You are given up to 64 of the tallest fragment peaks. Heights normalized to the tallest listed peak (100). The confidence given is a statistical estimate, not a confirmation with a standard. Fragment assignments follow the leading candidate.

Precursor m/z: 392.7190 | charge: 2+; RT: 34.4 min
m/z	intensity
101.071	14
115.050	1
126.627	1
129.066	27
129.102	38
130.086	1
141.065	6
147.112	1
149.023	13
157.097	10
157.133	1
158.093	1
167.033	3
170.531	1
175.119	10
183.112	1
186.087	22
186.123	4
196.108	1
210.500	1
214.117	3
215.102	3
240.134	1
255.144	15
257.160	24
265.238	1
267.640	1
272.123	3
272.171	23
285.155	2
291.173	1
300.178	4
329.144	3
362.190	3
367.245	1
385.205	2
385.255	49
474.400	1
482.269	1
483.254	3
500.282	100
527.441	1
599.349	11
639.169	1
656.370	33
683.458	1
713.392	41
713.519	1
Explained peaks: 175.12 = y1 +R, 272.17 = y2 +P, 385.26 = y3 +L, 500.28 = y4 +D, 599.35 = y5 +V, 300.18 = y5^2+, 656.37 = y6 +G, 713.39 = y7 +G, 129.07 = b2 +AG, 186.09 = b3 +G, 285.16 = b4 +V, 255.14 = y2-NH3, 367.25 = y3-H2O, 482.27 = y4-H2O, 483.25 = y4-NH3, 291.17 = y5-H2O^2+, 101.07 = a2, 158.09 = a3, 257.16 = a4, 115.05 = internal GG, 129.10 = internal GV-CO, 157.10 = internal GV, 214.12 = internal GGV, 215.10 = internal VD, 272.12 = internal GVD, 329.14 = internal GGVD, 385.21 = internal GVDL
Peptide: AGGVDLPR (prob. 99%)
Chemical formula: C33H57N11O11 | Monoisotopic mass: 783.4239 Da | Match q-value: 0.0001 | Species: Marchantia polymorpha | Neutral mass: 783.423 Da | Order not shown by the fragments: none

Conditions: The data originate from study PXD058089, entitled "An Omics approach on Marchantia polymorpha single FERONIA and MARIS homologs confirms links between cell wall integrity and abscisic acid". The sample is from Marchantia polymorpha. Recorded for this sample: run type: fraction series; material: thallus with rhizoids; pooled conditions: Tak-1, Tak-2, Mpfer-1, Mpmri-1; extract: strong cation exchange fractionation; fraction: SCX fraction 5. Enzyme: trypsin. The measurements used Q Exactive Plus as the mass spectrometer and HCD for fragmentation.